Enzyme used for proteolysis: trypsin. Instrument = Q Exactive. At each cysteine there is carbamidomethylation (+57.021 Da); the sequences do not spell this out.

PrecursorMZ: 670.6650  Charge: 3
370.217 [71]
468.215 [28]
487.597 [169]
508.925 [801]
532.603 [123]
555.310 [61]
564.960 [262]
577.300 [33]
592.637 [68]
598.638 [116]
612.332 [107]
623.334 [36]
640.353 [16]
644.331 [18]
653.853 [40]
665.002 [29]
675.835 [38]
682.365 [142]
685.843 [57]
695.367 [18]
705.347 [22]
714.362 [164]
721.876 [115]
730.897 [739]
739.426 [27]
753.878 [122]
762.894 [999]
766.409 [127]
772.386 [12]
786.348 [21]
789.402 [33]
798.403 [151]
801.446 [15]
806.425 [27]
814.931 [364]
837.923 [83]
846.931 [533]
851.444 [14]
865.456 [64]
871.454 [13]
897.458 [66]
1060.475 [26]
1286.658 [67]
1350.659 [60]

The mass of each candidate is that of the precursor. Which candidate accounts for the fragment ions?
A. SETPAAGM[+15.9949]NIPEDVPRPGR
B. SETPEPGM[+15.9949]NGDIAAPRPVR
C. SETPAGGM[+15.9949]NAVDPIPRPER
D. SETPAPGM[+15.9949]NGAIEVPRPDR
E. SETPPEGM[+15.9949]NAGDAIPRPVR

The answer is D.

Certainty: near certain, 99%
Fragment ions: 370.217 y6^2, 468.215 b5-H2O, 555.310 y10^2, 564.960 y16^3, 598.638 y17^3, 612.332 y11^2, 623.334 y5-NH3, 640.353 y5, 653.853 y12-CH4SO^2, 665.002 parent-NH3^3, 682.365 y13-CH4SO^2, 685.843 y12^2, 705.347 y13-H2O^2, 714.362 y13^2, 739.426 y6, 753.878 y14-H2O^2, 762.894 y14^2, 766.409 y15-CH4SO^2, 789.402 y15-H2O^2, 798.403 y15^2, 814.931 y16-CH4SO^2, 837.923 y16-H2O^2, 846.931 y16^2, 851.444 y7-NH3, 865.456 y17-CH4SO^2, 897.458 y17^2